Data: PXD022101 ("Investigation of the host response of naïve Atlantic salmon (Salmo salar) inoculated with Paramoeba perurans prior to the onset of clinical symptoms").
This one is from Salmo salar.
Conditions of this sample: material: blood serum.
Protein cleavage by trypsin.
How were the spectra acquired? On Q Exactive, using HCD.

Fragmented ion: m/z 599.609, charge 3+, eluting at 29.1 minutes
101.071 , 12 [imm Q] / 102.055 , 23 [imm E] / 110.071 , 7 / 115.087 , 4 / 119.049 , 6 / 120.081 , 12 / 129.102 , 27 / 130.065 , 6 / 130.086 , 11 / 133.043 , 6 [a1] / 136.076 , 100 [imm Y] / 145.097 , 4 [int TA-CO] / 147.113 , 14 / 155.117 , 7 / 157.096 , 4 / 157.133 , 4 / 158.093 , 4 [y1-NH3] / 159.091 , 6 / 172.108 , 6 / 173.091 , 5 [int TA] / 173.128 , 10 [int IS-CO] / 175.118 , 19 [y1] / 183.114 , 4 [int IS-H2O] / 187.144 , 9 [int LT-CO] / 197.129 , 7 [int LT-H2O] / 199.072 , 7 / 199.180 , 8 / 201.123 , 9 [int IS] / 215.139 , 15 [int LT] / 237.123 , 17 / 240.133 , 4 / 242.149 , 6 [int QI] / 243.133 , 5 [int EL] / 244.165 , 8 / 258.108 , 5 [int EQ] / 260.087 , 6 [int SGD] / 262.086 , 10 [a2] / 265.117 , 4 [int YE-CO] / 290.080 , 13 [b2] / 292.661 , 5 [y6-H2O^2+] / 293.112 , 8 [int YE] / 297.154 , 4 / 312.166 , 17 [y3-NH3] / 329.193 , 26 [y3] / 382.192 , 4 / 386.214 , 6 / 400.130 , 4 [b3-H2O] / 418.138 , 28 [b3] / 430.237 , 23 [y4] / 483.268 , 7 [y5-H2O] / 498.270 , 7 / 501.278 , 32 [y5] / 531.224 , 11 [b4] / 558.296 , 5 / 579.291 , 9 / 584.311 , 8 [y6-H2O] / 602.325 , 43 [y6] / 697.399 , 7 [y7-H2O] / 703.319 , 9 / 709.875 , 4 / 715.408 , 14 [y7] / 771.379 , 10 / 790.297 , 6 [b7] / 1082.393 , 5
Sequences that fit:
1. C(+57.02)EQISGDYELTATPGR [very high]
Elemental formula: C74H117N21O29S; Monoisotopic mass: 1795.8047 Da; Share of listed intensity explained: 70%; Measured neutral mass: 1795.805 Da; Residues whose order the peaks leave open: C1-E2, S5-D7, Y8-E9, P14-G15